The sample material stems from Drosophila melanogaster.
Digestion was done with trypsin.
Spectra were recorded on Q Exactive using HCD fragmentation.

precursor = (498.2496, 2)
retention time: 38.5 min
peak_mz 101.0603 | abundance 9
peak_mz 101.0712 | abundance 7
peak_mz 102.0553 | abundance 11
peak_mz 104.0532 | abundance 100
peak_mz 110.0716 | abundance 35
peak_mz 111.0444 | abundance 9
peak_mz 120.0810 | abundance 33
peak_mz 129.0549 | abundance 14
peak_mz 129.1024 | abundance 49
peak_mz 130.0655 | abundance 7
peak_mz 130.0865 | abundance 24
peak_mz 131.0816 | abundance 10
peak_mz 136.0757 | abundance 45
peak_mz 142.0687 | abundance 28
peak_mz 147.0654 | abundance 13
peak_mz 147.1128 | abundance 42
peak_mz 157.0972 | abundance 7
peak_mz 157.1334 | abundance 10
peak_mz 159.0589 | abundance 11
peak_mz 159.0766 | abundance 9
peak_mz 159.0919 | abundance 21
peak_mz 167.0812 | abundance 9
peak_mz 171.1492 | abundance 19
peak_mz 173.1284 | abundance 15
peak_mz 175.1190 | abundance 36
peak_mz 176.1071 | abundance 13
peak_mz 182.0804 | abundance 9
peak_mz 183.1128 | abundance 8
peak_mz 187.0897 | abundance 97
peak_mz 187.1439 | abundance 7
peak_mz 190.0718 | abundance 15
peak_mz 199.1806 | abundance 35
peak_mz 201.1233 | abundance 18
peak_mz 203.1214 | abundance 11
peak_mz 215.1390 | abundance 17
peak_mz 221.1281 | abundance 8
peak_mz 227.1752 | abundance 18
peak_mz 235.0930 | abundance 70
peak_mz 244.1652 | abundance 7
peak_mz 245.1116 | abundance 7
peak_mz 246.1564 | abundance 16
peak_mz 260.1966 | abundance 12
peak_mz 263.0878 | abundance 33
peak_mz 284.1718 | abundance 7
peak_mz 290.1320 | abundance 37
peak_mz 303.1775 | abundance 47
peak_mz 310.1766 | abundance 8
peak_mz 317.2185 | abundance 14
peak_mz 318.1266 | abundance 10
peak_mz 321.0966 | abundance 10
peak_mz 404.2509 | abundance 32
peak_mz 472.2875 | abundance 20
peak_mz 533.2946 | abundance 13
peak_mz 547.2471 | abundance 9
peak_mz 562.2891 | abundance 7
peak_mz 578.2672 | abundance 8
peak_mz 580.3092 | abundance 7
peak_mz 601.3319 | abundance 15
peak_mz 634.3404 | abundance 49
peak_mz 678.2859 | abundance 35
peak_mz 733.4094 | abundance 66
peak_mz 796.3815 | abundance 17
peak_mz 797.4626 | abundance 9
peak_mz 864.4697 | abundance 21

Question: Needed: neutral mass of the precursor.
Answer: First m/z − 1.00728, then × 2: 994.485 Da.

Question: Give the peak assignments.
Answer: 147.1128 [y1 +K], 260.1966 [y2 +L], 317.2185 [y3 +G], 404.2509 [y4 +S], 533.2946 [y5 +E], 634.3404 [y6 +T], 733.4094 [y7 +V], 263.0878 [b2 +MM], 129.1024 [y1-H2O], 130.0865 [y1-NH3], 235.0930 [a2], 102.0553 [imm(E)], 104.0532 [imm(M)]

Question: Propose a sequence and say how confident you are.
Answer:
  MMVTESGLK [99%]